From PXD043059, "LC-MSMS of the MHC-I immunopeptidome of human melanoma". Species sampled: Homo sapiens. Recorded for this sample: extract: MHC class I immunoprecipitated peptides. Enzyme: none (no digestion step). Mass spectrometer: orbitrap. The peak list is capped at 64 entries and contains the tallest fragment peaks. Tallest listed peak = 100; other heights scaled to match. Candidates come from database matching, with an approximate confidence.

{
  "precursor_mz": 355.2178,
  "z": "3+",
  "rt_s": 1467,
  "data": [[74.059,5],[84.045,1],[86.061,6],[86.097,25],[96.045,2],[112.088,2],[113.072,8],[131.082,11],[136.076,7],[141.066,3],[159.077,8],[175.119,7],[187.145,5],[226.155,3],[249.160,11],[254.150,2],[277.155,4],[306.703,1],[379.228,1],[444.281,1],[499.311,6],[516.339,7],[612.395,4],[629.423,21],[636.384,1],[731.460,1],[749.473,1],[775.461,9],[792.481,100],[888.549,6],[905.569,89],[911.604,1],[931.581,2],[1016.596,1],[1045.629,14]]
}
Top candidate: GTIYIGKRR
Chance of being right: 0.99
Alternatives: n/a
Modifications: none
Elemental formula: C47H82N16O12
Calculated mass: 1062.6298 Da
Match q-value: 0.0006
From protein: Histone-lysine N-methyltransferase ASH1L (ASH1L, Q9NR48)
Organism: Homo sapiens
Neutral mass: 1062.632 Da
Residues whose order the peaks leave open: G1-T2, G6-R8
Labelled peaks:
- imm T, 74.059
- imm L/I, 86.097
- imm R-NH3, 112.088
- a2, 131.082
- imm Y, 136.076
- b2-H2O, 141.066
- b2, 159.077
- y1, 175.119
- internal-IY-CO, 249.160
- b3-H2O, 254.150
- internal-IY, 277.155
- y5-NH3++, 306.703
- y4-NH3, 499.311
- y4, 516.339
- y5-NH3, 612.395
- y5, 629.423
- y6-NH3, 775.461
- y6, 792.481
- y7-NH3, 888.549
- y7, 905.569